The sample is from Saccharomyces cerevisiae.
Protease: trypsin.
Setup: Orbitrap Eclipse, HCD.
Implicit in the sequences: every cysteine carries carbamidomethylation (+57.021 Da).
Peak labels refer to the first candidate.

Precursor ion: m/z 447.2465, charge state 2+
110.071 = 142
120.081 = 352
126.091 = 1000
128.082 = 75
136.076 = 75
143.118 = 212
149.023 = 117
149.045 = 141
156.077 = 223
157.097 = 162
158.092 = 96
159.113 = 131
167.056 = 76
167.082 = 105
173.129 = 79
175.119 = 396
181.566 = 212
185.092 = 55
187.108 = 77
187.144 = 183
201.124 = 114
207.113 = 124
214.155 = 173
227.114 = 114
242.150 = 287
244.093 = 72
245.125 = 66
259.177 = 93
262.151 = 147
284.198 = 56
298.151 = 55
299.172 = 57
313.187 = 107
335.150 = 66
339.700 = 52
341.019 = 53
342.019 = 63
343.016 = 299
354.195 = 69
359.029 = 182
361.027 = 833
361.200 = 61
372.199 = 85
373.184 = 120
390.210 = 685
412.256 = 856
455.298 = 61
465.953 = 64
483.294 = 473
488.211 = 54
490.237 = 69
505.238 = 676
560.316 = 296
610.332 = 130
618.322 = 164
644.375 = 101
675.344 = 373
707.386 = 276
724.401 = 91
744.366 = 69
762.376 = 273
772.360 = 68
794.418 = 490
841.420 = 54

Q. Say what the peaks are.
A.
y(1)+	175.119
y(3)+	390.210
y(4)+	560.316
y(5)+	707.386
y(5)++	354.195
y(6)+	794.418
b(2)+	187.108
b(5)+	618.322
y(1)-NH3+	158.092
y(3)-H2O+	372.199
y(3)-NH3+	373.184
a(2)+	159.113
Imm-F	120.081
Imm-K(ac)-NH3	126.091
Imm-K(ac)	143.118

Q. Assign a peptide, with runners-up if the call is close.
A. VSFK[Acetyl]NTR
Assignment confidence: high

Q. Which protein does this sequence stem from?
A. Large ribosomal subunit protein uL22A (RPL17A, P05740), residues 24 to 30 (shared; other genes: 1).

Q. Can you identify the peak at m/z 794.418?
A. At m/z 794.418 the ion is y(6)+, which denotes the last 6 residues (SFKNTR), charge 1+.

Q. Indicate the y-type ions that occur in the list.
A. y1, y3, y4, y5 and y6.